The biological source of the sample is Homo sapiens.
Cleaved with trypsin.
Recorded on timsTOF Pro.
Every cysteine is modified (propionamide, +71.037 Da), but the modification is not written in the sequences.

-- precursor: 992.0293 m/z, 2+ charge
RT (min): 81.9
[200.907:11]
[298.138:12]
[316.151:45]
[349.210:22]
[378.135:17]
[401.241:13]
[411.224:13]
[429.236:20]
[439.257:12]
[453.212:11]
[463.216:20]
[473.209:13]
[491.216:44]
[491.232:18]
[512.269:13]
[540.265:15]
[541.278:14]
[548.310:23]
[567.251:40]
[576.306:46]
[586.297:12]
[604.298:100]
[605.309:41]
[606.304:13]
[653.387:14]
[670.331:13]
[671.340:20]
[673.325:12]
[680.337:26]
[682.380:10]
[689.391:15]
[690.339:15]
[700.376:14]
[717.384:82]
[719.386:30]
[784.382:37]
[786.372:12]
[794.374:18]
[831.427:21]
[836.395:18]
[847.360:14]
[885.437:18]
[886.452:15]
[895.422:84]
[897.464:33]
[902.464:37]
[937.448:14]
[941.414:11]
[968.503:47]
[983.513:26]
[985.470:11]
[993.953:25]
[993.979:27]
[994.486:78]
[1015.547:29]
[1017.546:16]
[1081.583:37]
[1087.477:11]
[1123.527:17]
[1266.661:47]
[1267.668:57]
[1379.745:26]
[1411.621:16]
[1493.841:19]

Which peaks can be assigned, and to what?
349.210 is y3 +TTK | 512.269 is y4 +Y | 670.331 is y6 +SA | 784.382 is y7 +N | 897.464 is y8 +I | 968.503 is y9 +A | 1081.583 is y10 +I | 1266.661 is y12 +NA | 1379.745 is y13 +I | 378.135 is b3 +TM[Oxidation]E | 491.216 is b4 +L | 604.298 is b5 +L | 717.384 is b6 +I | 831.427 is b7 +N | 902.464 is b8 +A | 1015.547 is b9 +I | 473.209 is b4-H2O | 653.387 is b6-CH4SO | 885.437 is b8-NH3 | 576.306 is a5 | 689.391 is a6 | 983.513 is p-NH3++ | 1267.668 is y12 M+1

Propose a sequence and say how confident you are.
TM[Oxidation]ELLINAIAINSAYTTK [99%]

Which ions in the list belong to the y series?
y3, y4, y6, y7, y8, y9, y10, y12 and y13.

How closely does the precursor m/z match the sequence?
A theoretical m/z of 992.0270 puts the error at +2.3 ppm.

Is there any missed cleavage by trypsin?
Missed sites: 0.

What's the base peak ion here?
m/z 604.298 is b5: the first 5 residues (TMELL), charge 1+.